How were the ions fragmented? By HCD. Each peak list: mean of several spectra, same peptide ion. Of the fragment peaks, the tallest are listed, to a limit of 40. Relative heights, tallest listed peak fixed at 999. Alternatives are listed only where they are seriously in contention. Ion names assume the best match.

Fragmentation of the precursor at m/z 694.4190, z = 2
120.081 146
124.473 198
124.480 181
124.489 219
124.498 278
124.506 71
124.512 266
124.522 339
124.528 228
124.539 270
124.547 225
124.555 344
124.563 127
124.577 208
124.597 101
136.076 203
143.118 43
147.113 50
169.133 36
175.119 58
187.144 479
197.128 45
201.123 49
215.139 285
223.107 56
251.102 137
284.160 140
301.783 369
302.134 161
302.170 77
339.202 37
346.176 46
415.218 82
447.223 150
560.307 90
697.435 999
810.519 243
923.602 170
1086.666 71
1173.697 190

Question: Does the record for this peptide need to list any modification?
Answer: No, none to report.

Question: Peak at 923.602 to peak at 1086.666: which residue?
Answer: The residue matching the gap of 163.064 is tyrosine (Y), residue mass 163.063.

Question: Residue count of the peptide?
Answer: The peptide is 13 residues long.

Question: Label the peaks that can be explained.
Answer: 697.435 -> y7 | 187.144 -> a2 | 215.139 -> b2 | 810.519 -> y8 | 136.076 -> Imm-Y | 1173.697 -> y11 | 923.602 -> y9 | 447.223 -> b4-H2O | 284.160 -> b3-H2O | 251.102 -> int. SY | 560.307 -> b5-H2O | 302.170 -> b3 | 1086.666 -> y10 | 175.119 -> y1 | 223.107 -> int. SY-CO | 201.123 -> int. LS | 197.128 -> b2-H2O | 339.202 -> int. PGIA

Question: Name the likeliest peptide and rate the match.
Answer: TLSYLIPGIAIAR
Confidence: 99%

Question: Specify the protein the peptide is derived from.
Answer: ATP-dependent DNA helicase DinG (dinG, P27296), residues 61 to 73.

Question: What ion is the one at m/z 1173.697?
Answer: The ion y11 accounts for m/z 1173.697: the last 11 residues (SYLIPGIAIAR), charge 1+.

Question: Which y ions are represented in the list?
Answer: y1, y7, y8, y9, y10 and y11.

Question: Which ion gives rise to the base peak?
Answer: That peak, m/z 697.435, is y7: the last 7 residues (PGIAIAR), charge 1+.